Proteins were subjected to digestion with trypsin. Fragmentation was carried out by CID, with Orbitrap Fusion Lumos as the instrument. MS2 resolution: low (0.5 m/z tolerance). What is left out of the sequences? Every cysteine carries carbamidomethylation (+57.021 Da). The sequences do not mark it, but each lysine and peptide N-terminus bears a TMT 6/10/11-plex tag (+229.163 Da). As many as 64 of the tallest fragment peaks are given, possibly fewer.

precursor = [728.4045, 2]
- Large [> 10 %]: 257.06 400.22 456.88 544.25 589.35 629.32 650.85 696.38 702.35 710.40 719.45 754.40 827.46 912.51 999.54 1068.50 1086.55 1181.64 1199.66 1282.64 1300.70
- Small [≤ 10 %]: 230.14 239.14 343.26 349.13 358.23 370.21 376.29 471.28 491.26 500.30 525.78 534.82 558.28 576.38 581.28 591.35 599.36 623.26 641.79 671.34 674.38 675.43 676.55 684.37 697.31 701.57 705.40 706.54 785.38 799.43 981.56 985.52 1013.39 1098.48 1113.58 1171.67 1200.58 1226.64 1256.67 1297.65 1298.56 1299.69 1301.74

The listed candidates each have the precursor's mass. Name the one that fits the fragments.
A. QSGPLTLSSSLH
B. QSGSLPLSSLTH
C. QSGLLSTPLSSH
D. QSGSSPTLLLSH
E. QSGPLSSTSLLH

The answer is QSGSLPLSSLTH, option B. Matched fragment ions of the b and y series: 5 for A, 15 for B, 5 for C, 5 for D and 5 for E.

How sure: confident
Fragment matches:
ion	m/z
y2-18	239.14
y2	257.06
b1	358.23
y3	370.21
y5	544.25
b4	589.35
a5	674.38
b5-18	684.37
b5	702.35
precursor-18^2	719.45
y7	754.40
b6	799.43
b7	912.51
b8-18	981.56
b8	999.54
b9-18	1068.50
b9	1086.55
y11	1098.48
a10	1171.67
b10-18	1181.64
b10	1199.66
b10 isotope	1200.58
b11-18	1282.64
b11	1300.70
b11 isotope	1301.74